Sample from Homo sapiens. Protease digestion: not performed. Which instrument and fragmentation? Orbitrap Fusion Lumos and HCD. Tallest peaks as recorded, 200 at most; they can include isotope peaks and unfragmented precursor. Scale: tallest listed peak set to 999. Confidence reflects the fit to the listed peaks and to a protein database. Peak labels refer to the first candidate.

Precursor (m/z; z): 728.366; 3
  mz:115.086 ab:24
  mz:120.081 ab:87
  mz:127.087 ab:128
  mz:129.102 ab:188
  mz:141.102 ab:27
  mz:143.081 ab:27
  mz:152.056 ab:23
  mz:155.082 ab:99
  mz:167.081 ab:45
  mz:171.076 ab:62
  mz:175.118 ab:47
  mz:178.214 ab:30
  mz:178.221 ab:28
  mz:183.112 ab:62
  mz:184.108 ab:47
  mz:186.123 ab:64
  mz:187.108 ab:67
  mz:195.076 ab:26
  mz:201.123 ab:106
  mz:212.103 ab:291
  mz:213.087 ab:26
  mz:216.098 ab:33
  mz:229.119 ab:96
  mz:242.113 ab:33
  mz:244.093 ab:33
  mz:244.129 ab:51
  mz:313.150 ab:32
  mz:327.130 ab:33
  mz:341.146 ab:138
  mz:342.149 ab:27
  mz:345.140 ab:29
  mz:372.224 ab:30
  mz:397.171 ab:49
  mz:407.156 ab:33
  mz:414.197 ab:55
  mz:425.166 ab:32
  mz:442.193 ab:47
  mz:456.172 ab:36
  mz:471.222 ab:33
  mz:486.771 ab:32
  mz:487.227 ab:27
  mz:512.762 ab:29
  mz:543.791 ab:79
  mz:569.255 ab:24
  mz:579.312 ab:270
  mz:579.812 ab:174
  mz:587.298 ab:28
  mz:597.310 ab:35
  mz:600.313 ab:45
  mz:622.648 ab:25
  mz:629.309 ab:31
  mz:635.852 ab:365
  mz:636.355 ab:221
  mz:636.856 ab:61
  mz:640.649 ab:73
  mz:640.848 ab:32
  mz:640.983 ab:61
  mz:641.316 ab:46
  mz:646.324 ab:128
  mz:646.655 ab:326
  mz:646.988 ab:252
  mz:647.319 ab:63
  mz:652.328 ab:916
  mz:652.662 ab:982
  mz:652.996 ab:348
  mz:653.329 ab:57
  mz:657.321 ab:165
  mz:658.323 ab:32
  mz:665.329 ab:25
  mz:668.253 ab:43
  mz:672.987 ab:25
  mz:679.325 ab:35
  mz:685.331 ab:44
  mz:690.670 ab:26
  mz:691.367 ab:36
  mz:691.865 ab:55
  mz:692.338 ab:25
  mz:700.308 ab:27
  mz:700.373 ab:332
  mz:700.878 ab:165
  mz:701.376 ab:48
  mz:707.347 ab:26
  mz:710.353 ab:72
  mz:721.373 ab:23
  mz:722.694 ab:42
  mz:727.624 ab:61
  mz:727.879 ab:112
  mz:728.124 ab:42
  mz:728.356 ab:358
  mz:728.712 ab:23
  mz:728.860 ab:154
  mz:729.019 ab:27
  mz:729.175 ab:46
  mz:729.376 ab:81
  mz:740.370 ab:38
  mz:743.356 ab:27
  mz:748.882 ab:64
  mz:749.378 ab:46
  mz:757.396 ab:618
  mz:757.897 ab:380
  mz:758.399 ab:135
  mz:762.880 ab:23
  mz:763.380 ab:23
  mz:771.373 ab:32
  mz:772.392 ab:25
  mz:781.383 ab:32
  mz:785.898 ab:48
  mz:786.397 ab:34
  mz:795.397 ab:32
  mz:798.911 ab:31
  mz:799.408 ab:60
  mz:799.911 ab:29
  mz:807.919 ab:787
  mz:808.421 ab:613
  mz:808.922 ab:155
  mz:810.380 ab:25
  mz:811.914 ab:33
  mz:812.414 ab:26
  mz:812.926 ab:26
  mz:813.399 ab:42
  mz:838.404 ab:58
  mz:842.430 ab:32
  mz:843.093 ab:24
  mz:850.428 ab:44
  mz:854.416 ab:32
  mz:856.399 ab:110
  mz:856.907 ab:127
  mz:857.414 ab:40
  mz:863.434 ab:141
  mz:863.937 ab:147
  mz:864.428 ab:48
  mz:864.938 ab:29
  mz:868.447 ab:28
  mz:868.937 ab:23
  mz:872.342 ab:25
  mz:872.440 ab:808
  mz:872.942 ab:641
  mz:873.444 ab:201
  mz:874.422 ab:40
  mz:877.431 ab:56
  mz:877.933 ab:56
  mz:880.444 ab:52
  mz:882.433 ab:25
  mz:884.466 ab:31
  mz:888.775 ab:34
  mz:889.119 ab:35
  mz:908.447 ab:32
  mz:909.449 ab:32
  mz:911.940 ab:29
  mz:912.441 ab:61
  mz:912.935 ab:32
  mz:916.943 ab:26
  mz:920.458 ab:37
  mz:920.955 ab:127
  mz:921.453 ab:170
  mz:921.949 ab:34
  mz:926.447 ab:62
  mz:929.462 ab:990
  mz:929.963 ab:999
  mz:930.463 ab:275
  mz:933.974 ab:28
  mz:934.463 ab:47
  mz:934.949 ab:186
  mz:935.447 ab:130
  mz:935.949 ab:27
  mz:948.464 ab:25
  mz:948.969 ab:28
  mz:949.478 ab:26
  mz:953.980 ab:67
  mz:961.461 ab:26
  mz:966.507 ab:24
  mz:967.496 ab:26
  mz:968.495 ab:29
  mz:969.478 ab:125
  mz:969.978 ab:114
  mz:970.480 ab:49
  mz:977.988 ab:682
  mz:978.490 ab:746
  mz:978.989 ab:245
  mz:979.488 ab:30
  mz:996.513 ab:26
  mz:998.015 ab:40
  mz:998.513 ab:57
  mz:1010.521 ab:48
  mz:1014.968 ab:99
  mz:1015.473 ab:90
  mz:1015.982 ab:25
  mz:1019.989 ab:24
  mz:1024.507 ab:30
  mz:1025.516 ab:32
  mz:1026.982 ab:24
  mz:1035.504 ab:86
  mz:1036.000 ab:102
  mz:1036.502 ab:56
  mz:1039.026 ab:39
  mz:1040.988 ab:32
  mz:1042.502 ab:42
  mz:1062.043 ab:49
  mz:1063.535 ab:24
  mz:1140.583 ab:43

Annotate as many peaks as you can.
175.118: y1
184.108: PN-CO internal
201.123: a2
212.103: PN internal
213.087: DP internal
216.098: TN internal
229.119: b2
244.093: NE internal
327.130: DPN internal
341.146: PNE internal
342.149: PNE internal 13C
345.140: NET internal
442.193: PNET internal
456.172: DPNE internal
486.771: y8 2+
543.791: y9 2+
569.255: b5
579.312: y10 2+
579.812: y10 2+ 13C
635.852: y11 2+
636.355: y11 2+ 13C
636.856: y11 2+ 13C2
652.328: y17 3+
652.662: y17 3+ 13C
652.996: y17 3+ 13C2
653.329: y17 3+ 13C3
690.670: y18 3+
691.367: y12-H2O 2+
691.865: y12-NH3 2+
700.373: y12 2+
700.878: y12 2+ 13C
701.376: y12 2+ 13C2
722.694: precursor-NH3 3+
748.882: y13-NH3 2+
749.378: y13-NH3 2+ 13C
757.396: y13 2+
757.897: y13 2+ 13C
758.399: y13 2+ 13C2
798.911: y14-H2O 2+
799.408: y14-NH3 2+
799.911: y14-NH3 2+ 13C
807.919: y14 2+
808.421: y14 2+ 13C
808.922: y14 2+ 13C2
863.434: y15-H2O 2+
863.937: y15-H2O 2+ 13C
872.440: y15 2+
872.942: y15 2+ 13C
873.444: y15 2+ 13C2
884.466: y7-NH3
920.458: y16-H2O 2+
920.955: y16-NH3 2+
921.453: y16-NH3 2+ 13C
921.949: y16-NH3 2+ 13C2
929.462: y16 2+
929.963: y16 2+ 13C
930.463: y16 2+ 13C2
969.478: y17-NH3 2+
969.978: y17-NH3 2+ 13C
970.480: y17-NH3 2+ 13C2
977.988: y17 2+
978.490: y17 2+ 13C
978.989: y17 2+ 13C2
979.488: y17 2+ 13C3
1026.982: y18-NH3 2+
1035.504: y18 2+
1036.000: y18 2+ 13C
1036.502: y18 2+ 13C2
1140.583: y10-NH3

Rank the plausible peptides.
LDPNETNEIANANSRQQIR, probability 0.99